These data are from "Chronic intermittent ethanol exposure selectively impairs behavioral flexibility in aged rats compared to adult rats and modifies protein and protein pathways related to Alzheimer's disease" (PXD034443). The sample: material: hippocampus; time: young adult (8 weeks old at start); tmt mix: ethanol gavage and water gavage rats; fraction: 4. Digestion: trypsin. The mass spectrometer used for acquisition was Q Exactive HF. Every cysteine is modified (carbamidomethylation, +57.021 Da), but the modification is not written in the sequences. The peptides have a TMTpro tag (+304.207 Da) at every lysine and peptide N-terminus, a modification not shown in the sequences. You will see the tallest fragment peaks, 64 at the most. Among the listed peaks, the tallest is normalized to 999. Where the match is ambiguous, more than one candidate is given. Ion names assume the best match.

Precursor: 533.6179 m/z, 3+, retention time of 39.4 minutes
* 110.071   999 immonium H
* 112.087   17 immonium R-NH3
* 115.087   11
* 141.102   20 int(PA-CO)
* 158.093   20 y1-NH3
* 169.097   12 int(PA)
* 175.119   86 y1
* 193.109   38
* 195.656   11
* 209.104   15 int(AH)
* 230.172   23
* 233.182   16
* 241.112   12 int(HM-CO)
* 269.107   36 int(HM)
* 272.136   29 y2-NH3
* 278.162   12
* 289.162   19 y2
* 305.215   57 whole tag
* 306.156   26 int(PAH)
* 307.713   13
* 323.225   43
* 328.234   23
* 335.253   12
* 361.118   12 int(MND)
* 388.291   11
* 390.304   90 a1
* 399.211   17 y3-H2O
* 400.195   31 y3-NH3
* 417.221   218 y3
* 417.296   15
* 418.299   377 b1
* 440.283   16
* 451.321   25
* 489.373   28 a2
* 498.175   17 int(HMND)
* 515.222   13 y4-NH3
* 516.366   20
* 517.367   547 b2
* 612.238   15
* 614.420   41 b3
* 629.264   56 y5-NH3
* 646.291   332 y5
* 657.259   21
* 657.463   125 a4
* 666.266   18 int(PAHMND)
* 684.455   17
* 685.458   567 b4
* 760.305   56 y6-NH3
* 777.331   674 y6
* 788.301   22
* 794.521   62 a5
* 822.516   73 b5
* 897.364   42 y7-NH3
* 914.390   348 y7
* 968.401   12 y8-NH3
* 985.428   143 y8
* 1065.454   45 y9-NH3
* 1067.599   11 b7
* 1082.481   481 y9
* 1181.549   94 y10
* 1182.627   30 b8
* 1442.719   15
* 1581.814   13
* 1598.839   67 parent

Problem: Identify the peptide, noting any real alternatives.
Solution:
- IVPAHMNDQNR (99%)

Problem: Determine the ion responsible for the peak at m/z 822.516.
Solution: The identity of the m/z 822.516 peak is b5: the first 5 residues (IVPAH), charge 1+.

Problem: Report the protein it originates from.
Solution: Mannosyltransferase (Alg9, A0ABK0LJG1), residues 947 to 957 (other genes whose proteins hold it: 1).

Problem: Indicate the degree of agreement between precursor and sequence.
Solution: Using the theoretical m/z of 533.6179, one obtains an error of 0.0 ppm.